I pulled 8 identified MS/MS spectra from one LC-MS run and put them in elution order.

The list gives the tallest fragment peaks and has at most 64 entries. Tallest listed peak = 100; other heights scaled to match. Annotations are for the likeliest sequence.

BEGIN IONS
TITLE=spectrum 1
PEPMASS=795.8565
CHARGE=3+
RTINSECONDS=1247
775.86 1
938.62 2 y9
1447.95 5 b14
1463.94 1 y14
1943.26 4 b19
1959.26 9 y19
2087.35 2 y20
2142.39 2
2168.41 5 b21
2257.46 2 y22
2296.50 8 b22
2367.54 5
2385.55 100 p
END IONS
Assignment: KAVKPKAAKPKTAKPKAAKPKKA (prob. 0.90)
Elemental formula: C110H201N33O25
Theoretical neutral mass: 2384.5471 Da
Error: +0.2 ppm
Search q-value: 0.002

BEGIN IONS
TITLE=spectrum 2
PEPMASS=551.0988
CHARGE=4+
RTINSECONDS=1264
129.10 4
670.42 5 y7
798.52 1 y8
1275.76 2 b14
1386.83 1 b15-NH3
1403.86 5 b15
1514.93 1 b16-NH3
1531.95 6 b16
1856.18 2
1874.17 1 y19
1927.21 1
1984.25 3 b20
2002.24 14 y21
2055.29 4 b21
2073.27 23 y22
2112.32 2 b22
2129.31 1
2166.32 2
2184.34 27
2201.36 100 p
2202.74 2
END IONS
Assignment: KAGAAKPRKPAGAAKKPKKVAGA (prob. 0.90)
Elemental formula: C98H177N33O24
Theoretical neutral mass: 2200.3644 Da
Error: +0.8 ppm
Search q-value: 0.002

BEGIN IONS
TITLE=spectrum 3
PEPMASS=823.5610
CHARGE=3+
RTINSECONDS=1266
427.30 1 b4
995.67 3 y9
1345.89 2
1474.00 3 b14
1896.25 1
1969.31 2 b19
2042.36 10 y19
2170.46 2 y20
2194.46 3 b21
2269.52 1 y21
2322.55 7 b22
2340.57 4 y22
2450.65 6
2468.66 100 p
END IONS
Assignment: KAVKPKAAKPKVVKPKKAAPKKK (prob. 0.90)
Elemental formula: C116H214N34O24
Theoretical neutral mass: 2467.6570 Da
Error: +1.7 ppm
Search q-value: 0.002

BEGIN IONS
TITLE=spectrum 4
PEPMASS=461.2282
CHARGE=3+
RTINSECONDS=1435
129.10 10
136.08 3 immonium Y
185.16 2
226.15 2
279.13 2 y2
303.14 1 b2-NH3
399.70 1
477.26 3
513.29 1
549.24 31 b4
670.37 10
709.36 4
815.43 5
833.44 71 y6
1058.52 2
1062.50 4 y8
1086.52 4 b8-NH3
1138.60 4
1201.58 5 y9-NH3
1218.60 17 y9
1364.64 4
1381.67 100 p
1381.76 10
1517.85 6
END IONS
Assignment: YRNDQRNRPY (prob. 0.90)
Elemental formula: C58H88N22O18
Theoretical neutral mass: 1380.6647 Da
Error: -1.4 ppm
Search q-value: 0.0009

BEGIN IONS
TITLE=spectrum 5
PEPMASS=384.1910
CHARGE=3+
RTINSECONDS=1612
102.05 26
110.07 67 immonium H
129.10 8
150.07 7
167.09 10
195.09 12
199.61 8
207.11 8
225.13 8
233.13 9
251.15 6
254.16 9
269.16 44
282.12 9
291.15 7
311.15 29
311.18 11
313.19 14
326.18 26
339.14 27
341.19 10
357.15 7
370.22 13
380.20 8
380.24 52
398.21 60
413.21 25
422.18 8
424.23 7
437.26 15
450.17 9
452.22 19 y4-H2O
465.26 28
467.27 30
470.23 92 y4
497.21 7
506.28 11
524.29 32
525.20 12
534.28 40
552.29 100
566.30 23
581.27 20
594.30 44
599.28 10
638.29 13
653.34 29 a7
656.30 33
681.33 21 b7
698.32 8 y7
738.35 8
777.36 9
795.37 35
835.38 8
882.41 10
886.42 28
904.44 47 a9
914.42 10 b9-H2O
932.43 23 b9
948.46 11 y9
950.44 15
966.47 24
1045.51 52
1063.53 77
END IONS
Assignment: TTHLNGGHNSL (prob. 0.90)
Elemental formula: C47H75N17O17
Theoretical neutral mass: 1149.5527 Da
Error: -1.3 ppm
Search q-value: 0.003

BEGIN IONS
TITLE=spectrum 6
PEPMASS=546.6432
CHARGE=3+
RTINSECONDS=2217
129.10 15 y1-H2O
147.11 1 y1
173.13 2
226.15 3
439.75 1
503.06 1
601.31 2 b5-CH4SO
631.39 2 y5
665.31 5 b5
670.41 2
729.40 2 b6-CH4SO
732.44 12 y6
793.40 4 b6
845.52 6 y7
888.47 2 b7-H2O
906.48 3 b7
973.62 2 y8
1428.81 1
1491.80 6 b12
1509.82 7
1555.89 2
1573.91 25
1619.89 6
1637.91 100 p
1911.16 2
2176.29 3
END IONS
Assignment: RVM[Oxidation]FDKITSRIQK (prob. 0.90)
Elemental formula: C71H124N22O20S
Theoretical neutral mass: 1636.9083 Da
Error: -0.3 ppm
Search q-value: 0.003

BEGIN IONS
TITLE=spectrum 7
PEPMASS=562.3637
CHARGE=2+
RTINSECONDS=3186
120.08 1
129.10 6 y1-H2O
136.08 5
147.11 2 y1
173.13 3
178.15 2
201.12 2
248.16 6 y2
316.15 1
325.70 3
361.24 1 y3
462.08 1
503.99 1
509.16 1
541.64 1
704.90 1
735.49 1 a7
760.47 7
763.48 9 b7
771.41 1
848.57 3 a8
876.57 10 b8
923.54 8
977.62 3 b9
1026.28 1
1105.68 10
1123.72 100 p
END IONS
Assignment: VRVPTIPITK (prob. 0.85)
Elemental formula: C52H94N14O13
Theoretical neutral mass: 1122.7125 Da
Error: +0.3 ppm
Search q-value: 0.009

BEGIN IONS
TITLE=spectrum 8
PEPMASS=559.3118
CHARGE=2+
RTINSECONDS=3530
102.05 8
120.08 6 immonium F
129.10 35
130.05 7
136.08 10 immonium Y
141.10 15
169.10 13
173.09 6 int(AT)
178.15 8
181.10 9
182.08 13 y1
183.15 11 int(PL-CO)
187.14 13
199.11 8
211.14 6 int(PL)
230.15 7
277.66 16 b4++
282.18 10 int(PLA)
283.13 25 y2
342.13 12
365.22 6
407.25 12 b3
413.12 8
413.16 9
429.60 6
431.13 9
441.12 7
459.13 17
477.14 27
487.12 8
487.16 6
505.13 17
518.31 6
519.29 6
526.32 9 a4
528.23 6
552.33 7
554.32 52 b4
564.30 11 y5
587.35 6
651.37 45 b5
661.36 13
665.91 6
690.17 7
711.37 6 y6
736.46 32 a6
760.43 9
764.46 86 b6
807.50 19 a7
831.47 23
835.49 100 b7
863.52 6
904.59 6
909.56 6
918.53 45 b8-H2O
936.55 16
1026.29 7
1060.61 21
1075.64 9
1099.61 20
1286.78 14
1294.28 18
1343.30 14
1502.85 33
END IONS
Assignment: RIHFPLATY (prob. 0.99)
Elemental formula: C54H80N14O12
Theoretical neutral mass: 1116.6080 Da
Error: +0.9 ppm
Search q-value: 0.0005

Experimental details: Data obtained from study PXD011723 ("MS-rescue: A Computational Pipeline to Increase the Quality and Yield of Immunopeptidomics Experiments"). Organism(s): Homo sapiens. The sample: strain: Jurkat; material: cells; health: T-cell acute lymphoblastic leukemia; treatment: lysis with sodium deoxycholate; dose: 0.25% (w/v); extract: HLA class I immunoprecipitation (W6/32); fraction: pooled odd fractions. No digest: the peptides were measured without adding a protease. Measured on Orbitrap Fusion Lumos.